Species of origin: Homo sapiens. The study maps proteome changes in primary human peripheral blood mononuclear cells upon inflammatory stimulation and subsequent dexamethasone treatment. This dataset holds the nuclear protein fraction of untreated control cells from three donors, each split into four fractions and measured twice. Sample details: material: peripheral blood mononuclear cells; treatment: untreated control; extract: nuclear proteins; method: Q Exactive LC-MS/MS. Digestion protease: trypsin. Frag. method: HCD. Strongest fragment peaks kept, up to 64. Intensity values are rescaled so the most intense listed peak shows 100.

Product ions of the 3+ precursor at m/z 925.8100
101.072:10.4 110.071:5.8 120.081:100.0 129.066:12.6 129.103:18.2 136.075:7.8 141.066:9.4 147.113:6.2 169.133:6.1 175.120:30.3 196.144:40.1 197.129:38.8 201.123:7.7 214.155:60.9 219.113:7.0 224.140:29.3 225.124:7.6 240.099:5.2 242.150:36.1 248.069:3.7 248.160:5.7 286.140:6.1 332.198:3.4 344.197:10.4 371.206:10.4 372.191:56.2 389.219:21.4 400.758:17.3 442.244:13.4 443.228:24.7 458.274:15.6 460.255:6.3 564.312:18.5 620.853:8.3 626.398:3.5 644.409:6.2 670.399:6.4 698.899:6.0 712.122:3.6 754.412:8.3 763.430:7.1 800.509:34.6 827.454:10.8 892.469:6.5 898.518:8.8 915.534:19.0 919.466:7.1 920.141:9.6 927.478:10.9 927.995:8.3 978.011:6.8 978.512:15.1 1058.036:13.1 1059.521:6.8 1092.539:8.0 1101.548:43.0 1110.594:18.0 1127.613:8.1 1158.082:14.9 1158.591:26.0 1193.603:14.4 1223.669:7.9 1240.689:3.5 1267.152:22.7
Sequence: QLFALSC(cam)TAEEQGVLPDDLSGVIRR selected as M+1
Probability correct: 0.90
Mods: carbamidomethylation on C7
Chemical formula: C119H196N34O40S
Matched intensity: 78%
Source protein: Guanine nucleotide-binding protein G(i) subunit alpha-2 (GNAI2, P04899)
Position in protein: 106-130
Fragment matches: 175.120 -> y1, 800.509 -> y7, 400.758 -> y7++, 915.534 -> y8, 458.274 -> y8++, 1127.613 -> y10, 564.312 -> y10++, 1240.689 -> y11, 620.853 -> y11++, 670.399 -> y12++, 698.899 -> y13++, 827.454 -> y15++, 927.478 -> y17++, 978.011 -> y18++, 1058.036 -> y19++, 1101.548 -> y20++, 1158.082 -> y21++, 1193.603 -> y22++, 1267.152 -> y23++, 242.150 -> b2, 389.219 -> b3, 460.255 -> b4, 898.518 -> y8-NH3, 1110.594 -> y10-NH3, 1223.669 -> y11-NH3, 754.412 -> y14-NH3++, 1092.539 -> y20-H2O++, 224.140 -> b2-H2O, 225.124 -> b2-NH3, 371.206 -> b3-H2O, 372.191 -> b3-NH3, 442.244 -> b4-H2O, 443.228 -> b4-NH3, 101.072 -> a1, 214.155 -> a2, 919.466 -> prec-H2O+++, 201.123 -> int LS, 219.113 -> int FA, 248.069 -> int SC(cam), 332.198 -> int LFA, 120.081 -> imm F, 978.512 -> y18++ iso1, 1158.591 -> y21++ iso1